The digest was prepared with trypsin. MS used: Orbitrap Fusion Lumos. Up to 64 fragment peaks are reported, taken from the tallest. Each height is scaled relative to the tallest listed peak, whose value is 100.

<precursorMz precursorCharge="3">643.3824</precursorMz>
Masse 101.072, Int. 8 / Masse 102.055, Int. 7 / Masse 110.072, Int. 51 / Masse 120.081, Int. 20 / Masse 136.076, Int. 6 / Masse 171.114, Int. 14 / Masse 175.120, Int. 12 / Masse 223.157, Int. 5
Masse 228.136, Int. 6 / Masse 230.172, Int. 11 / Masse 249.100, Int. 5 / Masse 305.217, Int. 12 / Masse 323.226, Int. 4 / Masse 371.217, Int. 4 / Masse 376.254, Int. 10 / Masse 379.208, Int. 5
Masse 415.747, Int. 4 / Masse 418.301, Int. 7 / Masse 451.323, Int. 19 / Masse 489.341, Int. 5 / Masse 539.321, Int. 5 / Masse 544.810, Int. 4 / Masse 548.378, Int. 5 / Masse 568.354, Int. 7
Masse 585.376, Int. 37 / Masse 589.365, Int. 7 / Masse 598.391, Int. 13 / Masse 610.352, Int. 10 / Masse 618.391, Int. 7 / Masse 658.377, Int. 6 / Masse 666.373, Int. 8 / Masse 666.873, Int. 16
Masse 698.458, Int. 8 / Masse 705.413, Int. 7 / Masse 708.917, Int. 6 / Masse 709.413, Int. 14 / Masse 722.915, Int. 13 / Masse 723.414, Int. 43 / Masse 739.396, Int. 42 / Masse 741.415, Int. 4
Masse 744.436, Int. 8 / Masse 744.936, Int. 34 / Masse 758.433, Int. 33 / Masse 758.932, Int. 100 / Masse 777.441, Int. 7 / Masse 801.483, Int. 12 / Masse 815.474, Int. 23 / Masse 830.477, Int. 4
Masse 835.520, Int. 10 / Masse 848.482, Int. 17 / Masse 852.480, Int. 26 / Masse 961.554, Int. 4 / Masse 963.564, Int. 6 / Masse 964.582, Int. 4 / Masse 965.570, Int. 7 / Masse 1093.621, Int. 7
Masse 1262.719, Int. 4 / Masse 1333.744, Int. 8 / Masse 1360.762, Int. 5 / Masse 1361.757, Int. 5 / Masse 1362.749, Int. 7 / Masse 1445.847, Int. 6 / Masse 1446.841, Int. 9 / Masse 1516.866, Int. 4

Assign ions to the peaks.
101.072 -> imm. Q, 102.055 -> imm. E, 110.072 -> imm. H, 120.081 -> imm. F, 175.120 -> y(1), 305.217 -> cleaved tag, 379.208 -> internal IQH, 539.321 -> b(2), 568.354 -> y(5)-NH3, 585.376 -> y(5), 610.352 -> b(3), 698.458 -> y(6), 739.396 -> b(4), 777.441 -> b(11)^2, 835.520 -> y(7), 852.480 -> b(5), 963.564 -> y(8), 965.570 -> b(6), 1093.621 -> b(7)

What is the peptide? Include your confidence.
{"(tmtpro)-FSAELIQHIPLSLR": 0.99}

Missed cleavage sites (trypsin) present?
No, none.

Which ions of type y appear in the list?
y1, y5, y6, y7 and y8.